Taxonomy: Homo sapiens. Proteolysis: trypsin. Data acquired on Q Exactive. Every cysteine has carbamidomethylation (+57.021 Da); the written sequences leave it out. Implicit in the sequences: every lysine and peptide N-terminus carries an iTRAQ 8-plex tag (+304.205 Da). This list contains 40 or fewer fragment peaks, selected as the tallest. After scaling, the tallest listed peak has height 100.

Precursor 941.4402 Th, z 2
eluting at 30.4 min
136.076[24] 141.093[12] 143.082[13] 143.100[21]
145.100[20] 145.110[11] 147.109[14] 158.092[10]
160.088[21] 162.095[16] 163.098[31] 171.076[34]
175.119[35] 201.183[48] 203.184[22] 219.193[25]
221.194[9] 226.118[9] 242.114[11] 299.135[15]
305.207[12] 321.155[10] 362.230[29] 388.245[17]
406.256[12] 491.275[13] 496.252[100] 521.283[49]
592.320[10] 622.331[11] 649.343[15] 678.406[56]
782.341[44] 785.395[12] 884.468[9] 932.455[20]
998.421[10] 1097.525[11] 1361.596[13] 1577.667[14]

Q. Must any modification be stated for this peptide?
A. None to report.

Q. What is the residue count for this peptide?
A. It has 14 residues.

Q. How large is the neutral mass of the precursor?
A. 1880.866 Da, where the mass equals 2 times (m/z − 1.00728).

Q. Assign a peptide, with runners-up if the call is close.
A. TDTYVTDNGDGTYR 0.99

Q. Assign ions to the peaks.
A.
136.076  Y immonium
158.092  y1-NH3
175.119  y1
321.155  y2-NH3
406.256  b1
496.252  y4
521.283  b2
622.331  b3
782.341  y7
785.395  b4
884.468  b5
998.421  y9
1361.596  y12